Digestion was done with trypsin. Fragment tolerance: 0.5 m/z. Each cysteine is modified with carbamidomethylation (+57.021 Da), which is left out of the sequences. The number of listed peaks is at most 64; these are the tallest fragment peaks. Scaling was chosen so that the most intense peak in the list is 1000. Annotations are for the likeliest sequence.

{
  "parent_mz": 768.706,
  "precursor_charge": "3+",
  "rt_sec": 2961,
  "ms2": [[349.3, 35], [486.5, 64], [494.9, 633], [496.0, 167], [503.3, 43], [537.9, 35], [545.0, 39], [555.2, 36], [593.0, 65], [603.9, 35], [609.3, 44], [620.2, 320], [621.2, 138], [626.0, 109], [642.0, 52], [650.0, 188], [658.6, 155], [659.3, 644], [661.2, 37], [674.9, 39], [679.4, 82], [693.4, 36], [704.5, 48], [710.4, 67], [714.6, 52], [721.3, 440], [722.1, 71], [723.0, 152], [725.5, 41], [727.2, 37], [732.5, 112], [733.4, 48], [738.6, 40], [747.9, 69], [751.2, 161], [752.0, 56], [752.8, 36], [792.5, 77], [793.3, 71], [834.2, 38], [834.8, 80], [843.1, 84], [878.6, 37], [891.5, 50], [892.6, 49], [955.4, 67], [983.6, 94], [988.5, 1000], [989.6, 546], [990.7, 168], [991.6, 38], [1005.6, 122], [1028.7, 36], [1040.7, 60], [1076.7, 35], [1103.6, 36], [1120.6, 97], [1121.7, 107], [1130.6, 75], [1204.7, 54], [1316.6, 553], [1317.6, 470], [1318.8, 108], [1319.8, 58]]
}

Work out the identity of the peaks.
{"349.3": "y(3) +SSR", "620.2": "y(6) +PSS", "721.3": "y(7) +T", "988.5": "y(10) +PGI", "494.9": "y(10)²⁺", "593.0": "y(12)²⁺ +PV", "1005.6": "b(7)", "503.3": "b(7)²⁺", "1120.6": "b(8) +D", "1316.6": "b(10) +PV", "658.6": "b(10)²⁺", "792.5": "b(13)²⁺ +PGI", "843.1": "b(14)²⁺ +T", "650.0": "b(10)-H2O²⁺", "621.2": "y(6) M+1", "722.1": "y(7) M+1", "989.6": "y(10) M+1", "1317.6": "b(10) M+1"}

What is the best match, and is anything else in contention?
WFKDHYQDPVPGITPSSSSR, 99%

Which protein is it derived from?
Transcription elongation factor SPT6 (SUPT6H, Q7KZ85), residues 1510 to 1529.

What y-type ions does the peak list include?
y3, y6, y7, y10 and y12.

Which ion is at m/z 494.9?
m/z 494.9 is assigned as y(10)²⁺, that is, the last 10 residues (PGITPSSSSR), charge 2+.